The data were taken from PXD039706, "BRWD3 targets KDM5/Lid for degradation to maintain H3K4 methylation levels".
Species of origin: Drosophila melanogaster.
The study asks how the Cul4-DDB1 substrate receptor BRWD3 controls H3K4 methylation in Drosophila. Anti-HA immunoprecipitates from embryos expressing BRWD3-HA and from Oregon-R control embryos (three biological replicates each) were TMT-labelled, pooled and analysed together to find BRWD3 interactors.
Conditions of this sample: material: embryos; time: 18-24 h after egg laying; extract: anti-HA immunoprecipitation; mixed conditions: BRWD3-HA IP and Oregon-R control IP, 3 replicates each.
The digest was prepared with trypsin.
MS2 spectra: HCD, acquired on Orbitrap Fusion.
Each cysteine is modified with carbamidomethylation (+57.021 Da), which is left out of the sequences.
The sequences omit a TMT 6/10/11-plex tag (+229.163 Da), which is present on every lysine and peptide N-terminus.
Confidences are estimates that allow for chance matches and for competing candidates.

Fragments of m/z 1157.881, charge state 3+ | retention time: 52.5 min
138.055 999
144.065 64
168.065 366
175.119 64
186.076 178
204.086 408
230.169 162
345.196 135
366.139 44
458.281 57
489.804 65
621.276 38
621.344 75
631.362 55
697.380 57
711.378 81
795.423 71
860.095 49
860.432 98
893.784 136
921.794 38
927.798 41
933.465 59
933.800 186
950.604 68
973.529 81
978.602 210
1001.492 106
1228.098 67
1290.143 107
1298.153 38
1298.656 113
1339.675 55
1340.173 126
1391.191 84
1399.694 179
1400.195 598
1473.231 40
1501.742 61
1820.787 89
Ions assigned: 175.119 [y1], 621.276 [y6], 345.196 [b1], 458.281 [b2], 621.344 [b3], 978.602 [b4], 489.804 [b4^2], 631.362 [b7^2], 711.378 [b8^2], 795.423 [b10^2], 950.604 [a4], 138.055 [ox HexNAc fragment], 144.065 [ox HexNAc fragment], 168.065 [ox HexNAc-2H2O], 186.076 [ox HexNAc-H2O], 204.086 [ox HexNAc], 366.139 [ox HexHexNAc], 933.465 [Y1^3], 1298.153 [Y0^2], 1399.694 [Y1^2], 230.169 [tag ion], 933.800 [Y1^3+i], 1298.656 [Y0^2+i]
Peptide candidates:
* DIYKPGECPALSANASGCAR, glycosylated (about 876 Da of glycan, composition uncertain) - 90%